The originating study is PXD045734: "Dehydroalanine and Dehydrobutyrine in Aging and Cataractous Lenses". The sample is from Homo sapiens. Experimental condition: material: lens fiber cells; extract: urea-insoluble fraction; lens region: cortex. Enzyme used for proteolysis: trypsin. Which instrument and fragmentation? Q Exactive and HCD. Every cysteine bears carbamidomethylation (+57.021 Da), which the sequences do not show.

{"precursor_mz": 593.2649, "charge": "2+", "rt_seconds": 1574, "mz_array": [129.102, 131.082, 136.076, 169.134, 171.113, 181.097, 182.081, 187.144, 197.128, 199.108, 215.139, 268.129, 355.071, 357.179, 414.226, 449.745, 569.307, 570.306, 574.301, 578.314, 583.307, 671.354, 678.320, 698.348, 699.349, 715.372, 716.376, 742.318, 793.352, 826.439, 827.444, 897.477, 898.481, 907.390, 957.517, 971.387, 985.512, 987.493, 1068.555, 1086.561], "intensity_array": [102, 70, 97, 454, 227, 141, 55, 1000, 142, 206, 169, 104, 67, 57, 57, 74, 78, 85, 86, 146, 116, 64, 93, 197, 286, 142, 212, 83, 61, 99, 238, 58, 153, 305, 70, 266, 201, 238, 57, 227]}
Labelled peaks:
136.076 → imm Y
182.081 → y(1)
187.144 → a(2)
197.128 → b(2)-H2O
215.139 → b(2)
678.320 → y(5)-CH4SO
742.318 → y(5)
793.352 → y(6)-CH4SO
907.390 → y(7)-CH4SO
971.387 → y(7)
First choice: TLNDM(ox)RQEY, uncertain